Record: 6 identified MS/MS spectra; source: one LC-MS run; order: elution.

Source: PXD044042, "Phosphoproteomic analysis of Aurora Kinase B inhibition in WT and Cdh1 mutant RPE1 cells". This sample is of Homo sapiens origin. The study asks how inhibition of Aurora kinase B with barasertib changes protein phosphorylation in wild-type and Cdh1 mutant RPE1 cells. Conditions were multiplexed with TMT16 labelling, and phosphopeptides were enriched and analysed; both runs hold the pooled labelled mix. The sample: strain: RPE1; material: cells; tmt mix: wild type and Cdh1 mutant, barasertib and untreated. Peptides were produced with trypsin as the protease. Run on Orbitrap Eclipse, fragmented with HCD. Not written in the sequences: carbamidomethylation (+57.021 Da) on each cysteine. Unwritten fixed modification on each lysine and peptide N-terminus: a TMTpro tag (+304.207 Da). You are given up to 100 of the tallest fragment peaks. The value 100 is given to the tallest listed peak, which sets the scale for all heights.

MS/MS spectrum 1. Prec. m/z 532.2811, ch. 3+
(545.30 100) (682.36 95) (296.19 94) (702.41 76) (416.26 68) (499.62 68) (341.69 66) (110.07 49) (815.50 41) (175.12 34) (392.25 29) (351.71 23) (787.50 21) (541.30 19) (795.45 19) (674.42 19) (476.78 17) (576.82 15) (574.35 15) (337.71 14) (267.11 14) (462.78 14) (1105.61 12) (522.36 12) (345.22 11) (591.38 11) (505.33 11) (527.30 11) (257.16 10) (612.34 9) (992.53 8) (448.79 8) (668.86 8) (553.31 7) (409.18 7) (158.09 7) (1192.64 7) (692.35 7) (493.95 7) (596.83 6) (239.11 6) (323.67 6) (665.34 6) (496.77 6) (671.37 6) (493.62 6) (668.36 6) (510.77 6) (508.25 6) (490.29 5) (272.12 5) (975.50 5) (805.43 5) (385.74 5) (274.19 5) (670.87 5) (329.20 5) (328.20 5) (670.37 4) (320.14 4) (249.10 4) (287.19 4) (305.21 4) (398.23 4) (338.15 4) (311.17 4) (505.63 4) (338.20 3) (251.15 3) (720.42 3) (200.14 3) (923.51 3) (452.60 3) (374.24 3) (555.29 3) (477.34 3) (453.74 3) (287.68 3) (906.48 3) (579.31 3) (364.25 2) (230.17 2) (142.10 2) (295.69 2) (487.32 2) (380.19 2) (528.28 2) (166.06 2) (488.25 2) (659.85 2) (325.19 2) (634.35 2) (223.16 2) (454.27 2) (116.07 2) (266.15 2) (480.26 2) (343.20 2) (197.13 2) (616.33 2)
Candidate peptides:
1) SLS(ph)QIHEAAVR - 99%
Fragment annotation: 545.30: y_5, 682.36: y_6, 702.41: b_4-98, 416.26: y_4, 499.62: parent-98^3+, 341.69: y_6^2+, 110.07: H immonium, 815.50: b_5-98, 175.12: y_1, 392.25: b_1, 541.30: b_7-98^2+, 795.45: y_7, 476.78: b_6-98^2+, 576.82: b_8-98^2+, 574.35: b_3-98, 267.11: HE internal, 1105.61: y_10-98, 345.22: y_3, 505.33: b_2, 527.30: y_5-18, 257.16: y_2-17, 612.34: b_9-98^2+, 992.53: y_9-98, 553.31: y_10-98^2+, 409.18: HEAA internal, 158.09: y_1-17, 239.11: HE-28 internal, 665.34: y_6-17, 496.77: y_9-98^2+, 508.25: QIHE internal, 272.12: EAA internal, 274.19: y_2, 328.20: y_3-17, 320.14: HEA-18 internal, 249.10: HE-18 internal, 305.21: whole tag, 398.23: y_7^2+, 338.15: HEA internal, 251.15: IH internal, 923.51: y_8, 477.34: a_2, 453.74: y_8-17^2+, 906.48: y_8-17, 364.25: a_1, 487.32: b_2-18, 380.19: IHE internal, 528.28: y_5-17, 223.16: IH-28 internal

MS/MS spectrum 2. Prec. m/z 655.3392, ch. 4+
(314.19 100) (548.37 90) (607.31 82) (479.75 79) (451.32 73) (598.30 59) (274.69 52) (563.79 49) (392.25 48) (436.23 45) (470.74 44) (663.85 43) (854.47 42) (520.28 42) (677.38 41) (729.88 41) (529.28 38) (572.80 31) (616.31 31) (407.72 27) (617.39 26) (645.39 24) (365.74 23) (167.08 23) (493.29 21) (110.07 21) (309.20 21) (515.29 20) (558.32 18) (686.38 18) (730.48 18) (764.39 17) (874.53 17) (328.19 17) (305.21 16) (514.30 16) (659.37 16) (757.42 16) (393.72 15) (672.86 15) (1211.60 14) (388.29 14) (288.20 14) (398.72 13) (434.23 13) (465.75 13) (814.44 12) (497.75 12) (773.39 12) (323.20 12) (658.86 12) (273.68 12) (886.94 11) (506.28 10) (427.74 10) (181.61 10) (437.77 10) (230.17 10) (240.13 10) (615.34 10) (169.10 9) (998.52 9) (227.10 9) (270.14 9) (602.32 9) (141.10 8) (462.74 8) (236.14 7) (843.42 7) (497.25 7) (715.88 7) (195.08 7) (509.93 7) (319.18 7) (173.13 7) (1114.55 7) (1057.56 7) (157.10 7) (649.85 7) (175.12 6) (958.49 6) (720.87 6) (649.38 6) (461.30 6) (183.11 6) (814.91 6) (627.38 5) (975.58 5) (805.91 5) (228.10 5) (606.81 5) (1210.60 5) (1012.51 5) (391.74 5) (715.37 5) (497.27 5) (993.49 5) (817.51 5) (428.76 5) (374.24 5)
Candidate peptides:
1) STPSHGSVSSLNSTGSLS(ph)PK - 99%
Fragment annotation: 548.37: y_2, 607.31: b_10-18^2+, 479.75: b_7^2+, 451.32: y_1, 274.69: y_2^2+, 563.79: b_9-18^2+, 392.25: b_1, 436.23: b_6^2+, 470.74: b_7-18^2+, 663.85: b_11-18^2+, 520.28: b_8-18^2+, 677.38: b_4, 729.88: b_12^2+, 529.28: b_8^2+, 572.80: b_9^2+, 616.31: b_10^2+, 407.72: b_5^2+, 617.39: y_3-98, 365.74: y_4-98^2+, 493.29: b_2, 110.07: H immonium, 309.20: y_3-98^2+, 730.48: y_4-98, 764.39: b_13-18^2+, 874.53: y_6-98, 305.21: whole tag, 659.37: b_4-18, 672.86: b_11^2+, 398.72: b_5-18^2+, 814.44: b_5, 773.39: b_13^2+, 886.94: b_16-18^2+, 437.77: y_6-98^2+, 843.42: b_15-18^2+, 1057.56: b_8, 958.49: b_7, 720.87: b_12-18^2+, 649.38: a_4, 814.91: b_14-18^2+, 975.58: y_7-98, 715.37: y_3, 817.51: y_5-98

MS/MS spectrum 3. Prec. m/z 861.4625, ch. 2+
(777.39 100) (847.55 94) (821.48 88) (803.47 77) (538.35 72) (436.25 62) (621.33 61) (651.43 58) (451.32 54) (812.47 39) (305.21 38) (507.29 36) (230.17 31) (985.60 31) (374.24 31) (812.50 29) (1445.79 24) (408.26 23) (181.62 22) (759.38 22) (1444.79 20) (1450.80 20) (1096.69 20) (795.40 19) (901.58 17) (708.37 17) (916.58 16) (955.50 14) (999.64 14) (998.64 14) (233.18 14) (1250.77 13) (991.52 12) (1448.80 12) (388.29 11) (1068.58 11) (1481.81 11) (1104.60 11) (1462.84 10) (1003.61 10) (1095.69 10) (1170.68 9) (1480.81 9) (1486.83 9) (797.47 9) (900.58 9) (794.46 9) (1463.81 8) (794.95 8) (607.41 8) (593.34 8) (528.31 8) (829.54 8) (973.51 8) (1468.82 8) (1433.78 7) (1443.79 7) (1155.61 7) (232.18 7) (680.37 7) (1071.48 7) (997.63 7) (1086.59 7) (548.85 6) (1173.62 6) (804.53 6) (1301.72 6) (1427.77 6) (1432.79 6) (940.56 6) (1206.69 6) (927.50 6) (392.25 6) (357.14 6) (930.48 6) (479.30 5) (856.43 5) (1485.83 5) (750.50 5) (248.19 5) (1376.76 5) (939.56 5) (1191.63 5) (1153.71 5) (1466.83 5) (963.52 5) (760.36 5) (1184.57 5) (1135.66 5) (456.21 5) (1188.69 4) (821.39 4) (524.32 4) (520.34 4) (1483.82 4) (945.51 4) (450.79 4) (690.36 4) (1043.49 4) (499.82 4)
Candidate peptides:
1) MANSS(ph)PVLSK - 99%
Fragment annotation: 777.39: b_5-98, 847.55: y_5, 538.35: y_2, 436.25: b_1, 621.33: b_3, 651.43: y_3, 451.32: y_1, 812.47: parent-98^2+, 305.21: whole tag, 507.29: b_2, 408.26: a_1, 708.37: b_4, 916.58: y_6-98, 1003.61: y_7-98, 593.34: a_3, 829.54: y_5-18, 973.51: b_7-98, 680.37: a_4, 1071.48: b_7, 1086.59: b_8-98, 1173.62: b_9-98, 479.30: a_2, 750.50: y_4, 1184.57: b_8, 1188.69: y_9-98, 520.34: y_2-18, 690.36: b_4-18, 1043.49: a_7

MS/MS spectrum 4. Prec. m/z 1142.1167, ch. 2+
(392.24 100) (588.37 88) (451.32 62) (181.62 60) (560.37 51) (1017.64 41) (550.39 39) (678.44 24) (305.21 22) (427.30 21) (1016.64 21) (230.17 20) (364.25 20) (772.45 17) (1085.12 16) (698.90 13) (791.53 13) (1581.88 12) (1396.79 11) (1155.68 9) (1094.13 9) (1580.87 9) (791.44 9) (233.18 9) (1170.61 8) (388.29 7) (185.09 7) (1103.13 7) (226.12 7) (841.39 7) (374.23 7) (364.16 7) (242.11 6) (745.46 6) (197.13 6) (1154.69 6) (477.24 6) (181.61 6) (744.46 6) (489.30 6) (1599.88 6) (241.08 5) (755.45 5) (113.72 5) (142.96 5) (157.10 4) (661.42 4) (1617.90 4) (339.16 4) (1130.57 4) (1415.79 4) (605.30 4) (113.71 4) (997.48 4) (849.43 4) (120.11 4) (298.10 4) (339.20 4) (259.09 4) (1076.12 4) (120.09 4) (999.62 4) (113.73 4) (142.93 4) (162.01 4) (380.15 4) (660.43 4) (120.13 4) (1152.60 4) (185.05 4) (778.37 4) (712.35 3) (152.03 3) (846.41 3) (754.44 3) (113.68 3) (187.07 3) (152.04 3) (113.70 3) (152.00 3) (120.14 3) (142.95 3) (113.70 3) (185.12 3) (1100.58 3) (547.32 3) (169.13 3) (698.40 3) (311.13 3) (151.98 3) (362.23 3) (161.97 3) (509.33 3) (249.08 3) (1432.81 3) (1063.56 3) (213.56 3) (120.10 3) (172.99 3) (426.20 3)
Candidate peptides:
1) SPVPSPGSSS(ph)PQLQVK - 85%
2) SPVPSPGS(ph)SSPQLQVK - 5%
The fragments leave the site open.
Fragment annotation for the first candidate: 392.24: b_1, 588.37: b_3, 451.32: y_1, 560.37: a_3, 550.39: y_2, 678.44: y_3, 305.21: whole tag, 1016.64: y_6, 364.25: a_1, 772.45: b_5, 791.53: y_4, 185.09: PS internal, 226.12: PQ internal, 242.11: SPG internal, 197.13: PV internal, 744.46: a_5, 489.30: b_2, 157.10: PS-28 internal, 661.42: y_3-17, 339.16: PSPG internal, 339.20: PQL internal, 999.62: y_6-17, 660.43: y_3-18, 754.44: b_5-18, 1100.58: b_9, 169.13: PV-28 internal, 426.20: PSPGS internal

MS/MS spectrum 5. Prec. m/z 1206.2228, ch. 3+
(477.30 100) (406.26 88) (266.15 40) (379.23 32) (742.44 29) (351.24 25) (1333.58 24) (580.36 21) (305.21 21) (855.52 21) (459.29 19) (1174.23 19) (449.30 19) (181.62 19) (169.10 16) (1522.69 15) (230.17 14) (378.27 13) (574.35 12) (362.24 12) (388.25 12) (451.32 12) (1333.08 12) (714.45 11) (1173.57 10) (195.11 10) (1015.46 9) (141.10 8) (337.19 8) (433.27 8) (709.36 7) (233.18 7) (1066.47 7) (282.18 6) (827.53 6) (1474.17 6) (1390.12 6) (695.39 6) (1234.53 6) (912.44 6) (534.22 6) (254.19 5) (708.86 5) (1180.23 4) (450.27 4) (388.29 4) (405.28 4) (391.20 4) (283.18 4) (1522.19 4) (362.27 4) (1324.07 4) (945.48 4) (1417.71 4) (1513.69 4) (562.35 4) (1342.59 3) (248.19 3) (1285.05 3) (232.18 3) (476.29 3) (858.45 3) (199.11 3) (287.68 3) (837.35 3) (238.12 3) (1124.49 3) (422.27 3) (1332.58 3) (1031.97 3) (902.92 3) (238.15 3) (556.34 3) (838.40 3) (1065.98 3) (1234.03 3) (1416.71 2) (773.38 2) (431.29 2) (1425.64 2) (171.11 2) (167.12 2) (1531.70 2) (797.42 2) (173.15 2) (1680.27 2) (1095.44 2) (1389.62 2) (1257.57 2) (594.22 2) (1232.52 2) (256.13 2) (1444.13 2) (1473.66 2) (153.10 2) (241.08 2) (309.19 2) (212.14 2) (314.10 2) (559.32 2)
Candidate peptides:
1) TAPPALPTGYDS(ph)EEEEESRPMSYDEK - 85%
2) TAPPALPT(ph)GYDSEEEEESRPMSYDEK - 15%
The fragments leave the site open.
Fragment annotation for the first candidate: 477.30: b_2, 406.26: b_1, 266.15: APP internal, 379.23: PPAL internal, 742.44: b_5, 580.36: y_2, 305.21: whole tag, 855.52: b_6, 459.29: b_2-18, 449.30: a_2, 169.10: AP internal, 378.27: a_1, 574.35: b_3, 451.32: y_1, 714.45: a_5, 1173.57: y_7, 195.11: PP internal, 141.10: AP-28 internal, 337.19: APPA internal, 709.36: y_9^2+ M+1, 282.18: PAL internal, 827.53: a_6, 695.39: y_3, 534.22: PTGYD internal, 708.86: y_9^2+, 945.48: y_5, 1417.71: y_9 M+1, 562.35: y_2-18, 858.45: y_4, 199.11: PT internal, 238.12: PTG-18 internal, 1332.58: y_20-98^2+, 556.34: b_3-18, 1065.98: y_15-98^2+, 1416.71: y_9, 773.38: y_10^2+, 171.11: PT-28 internal, 167.12: PP-28 internal, 594.22: PMSYD internal, 256.13: PTG internal

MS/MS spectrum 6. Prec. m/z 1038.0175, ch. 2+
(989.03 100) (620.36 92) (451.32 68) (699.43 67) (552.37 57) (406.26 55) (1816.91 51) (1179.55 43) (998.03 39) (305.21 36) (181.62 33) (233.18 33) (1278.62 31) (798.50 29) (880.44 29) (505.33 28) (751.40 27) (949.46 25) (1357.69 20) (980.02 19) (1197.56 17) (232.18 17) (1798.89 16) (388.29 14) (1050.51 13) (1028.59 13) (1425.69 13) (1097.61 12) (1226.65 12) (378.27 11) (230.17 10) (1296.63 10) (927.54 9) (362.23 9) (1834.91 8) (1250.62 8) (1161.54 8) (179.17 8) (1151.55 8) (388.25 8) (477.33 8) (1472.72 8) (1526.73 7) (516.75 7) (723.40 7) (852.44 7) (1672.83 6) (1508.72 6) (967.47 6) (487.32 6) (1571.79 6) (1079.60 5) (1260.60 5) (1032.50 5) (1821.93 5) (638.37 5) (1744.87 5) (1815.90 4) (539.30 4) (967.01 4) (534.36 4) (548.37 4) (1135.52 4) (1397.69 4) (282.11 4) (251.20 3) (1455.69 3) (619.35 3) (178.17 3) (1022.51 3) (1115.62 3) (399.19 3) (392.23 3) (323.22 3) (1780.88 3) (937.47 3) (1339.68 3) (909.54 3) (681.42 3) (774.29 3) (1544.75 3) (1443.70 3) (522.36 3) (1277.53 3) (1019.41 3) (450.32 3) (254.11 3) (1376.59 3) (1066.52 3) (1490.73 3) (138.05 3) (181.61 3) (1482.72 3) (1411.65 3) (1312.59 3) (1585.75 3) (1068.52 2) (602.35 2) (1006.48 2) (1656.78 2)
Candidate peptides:
1) TVDMES(ph)TEVFTK - 85%
2) TVDMEST(ph)EVFTK - 15%
The fragments leave the site open.
Fragment annotation for the first candidate: 989.03: parent-98^2+, 620.36: b_3, 451.32: y_1, 699.43: y_3, 552.37: y_2, 406.26: b_1, 1179.55: b_8-98, 305.21: whole tag, 1278.62: b_9-98, 798.50: y_4, 880.44: b_5, 505.33: b_2, 751.40: b_4, 949.46: b_6-98, 1357.69: y_9-98, 1050.51: b_7-98, 1028.59: y_6, 1425.69: b_10-98, 1097.61: y_7-98, 1226.65: y_8-98, 378.27: a_1, 927.54: y_5, 477.33: a_2, 1472.72: y_10-98, 1526.73: b_11-98, 723.40: a_4, 852.44: a_5, 487.32: b_2-18, 1571.79: y_11-98, 534.36: y_2-18, 909.54: y_5-18, 681.42: y_3-18, 1277.53: b_8, 1376.59: b_9, 602.35: b_3-18